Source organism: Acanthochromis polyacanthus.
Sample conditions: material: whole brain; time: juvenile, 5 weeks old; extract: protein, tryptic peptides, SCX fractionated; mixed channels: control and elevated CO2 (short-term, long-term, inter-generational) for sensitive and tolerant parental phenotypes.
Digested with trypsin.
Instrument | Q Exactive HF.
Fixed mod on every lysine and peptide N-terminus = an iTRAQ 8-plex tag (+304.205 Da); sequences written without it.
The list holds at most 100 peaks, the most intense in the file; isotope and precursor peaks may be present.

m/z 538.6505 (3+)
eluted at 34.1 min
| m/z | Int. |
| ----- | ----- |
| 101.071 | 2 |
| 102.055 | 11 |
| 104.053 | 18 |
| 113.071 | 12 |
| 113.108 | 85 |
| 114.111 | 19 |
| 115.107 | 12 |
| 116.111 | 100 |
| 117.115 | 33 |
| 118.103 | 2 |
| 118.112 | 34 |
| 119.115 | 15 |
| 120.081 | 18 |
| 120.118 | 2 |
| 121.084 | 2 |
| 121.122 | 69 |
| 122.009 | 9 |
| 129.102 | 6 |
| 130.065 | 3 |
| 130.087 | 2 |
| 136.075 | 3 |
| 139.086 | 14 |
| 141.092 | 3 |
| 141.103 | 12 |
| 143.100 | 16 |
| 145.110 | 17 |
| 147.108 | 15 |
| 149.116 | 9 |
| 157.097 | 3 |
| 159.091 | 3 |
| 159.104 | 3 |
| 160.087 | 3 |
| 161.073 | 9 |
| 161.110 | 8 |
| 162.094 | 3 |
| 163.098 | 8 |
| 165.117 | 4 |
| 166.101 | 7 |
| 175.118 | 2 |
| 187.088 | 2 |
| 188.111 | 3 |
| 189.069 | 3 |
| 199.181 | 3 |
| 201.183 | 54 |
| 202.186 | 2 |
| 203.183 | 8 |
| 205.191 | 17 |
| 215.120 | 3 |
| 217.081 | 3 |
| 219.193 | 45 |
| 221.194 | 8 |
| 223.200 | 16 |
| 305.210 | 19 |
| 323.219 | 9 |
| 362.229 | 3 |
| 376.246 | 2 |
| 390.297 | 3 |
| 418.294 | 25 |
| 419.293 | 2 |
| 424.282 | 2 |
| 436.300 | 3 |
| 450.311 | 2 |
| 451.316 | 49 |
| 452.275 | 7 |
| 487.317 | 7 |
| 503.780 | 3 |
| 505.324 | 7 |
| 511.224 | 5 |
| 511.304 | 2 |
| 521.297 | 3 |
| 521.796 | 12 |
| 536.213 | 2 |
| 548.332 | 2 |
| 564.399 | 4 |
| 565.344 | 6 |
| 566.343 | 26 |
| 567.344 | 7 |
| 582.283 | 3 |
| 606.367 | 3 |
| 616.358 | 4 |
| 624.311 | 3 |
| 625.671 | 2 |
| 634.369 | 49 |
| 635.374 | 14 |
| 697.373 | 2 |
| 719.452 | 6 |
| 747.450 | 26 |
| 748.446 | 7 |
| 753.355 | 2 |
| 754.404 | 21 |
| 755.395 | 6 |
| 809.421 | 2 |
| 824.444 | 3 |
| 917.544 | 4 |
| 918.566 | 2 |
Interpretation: ISELLGMDK
Assignment confidence: confident
PTMs: only the fixed ones
Molecular formula: C57[13C]14H124N16[15N]2O21S
Cleavages seen: 8 of 8
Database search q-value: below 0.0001
From protein: Ryanodine receptor 2 (A0A3Q1EA25)
Residues: 4501-4509
Taxon: Acanthochromis polyacanthus
Precursor neutral mass: 1612.930 Da
Identified fragments: 102.055 immonium E, 104.053 immonium M, 113.108 tag reporter, 114.111 tag reporter, 115.107 tag reporter, 116.111 tag reporter, 117.115 tag reporter, 118.103 tag reporter, 118.112 tag reporter, 119.115 tag reporter, 120.118 tag reporter, 121.122 tag reporter, 305.210 cleaved tag, 390.297 a1+, 418.294 b1+, 419.293 b1+ 13C, 451.316 y1+, 487.317 b2-H2O+, 505.324 b2+, 548.332 y2-H2O+, 566.343 y2+, 567.344 y2+ 13C, 606.367 a3+, 616.358 b3-H2O+, 634.369 b3+, 635.374 b3+ 13C, 697.373 y3+, 719.452 a4+, 747.450 b4+, 754.404 y4+, 917.544 b6+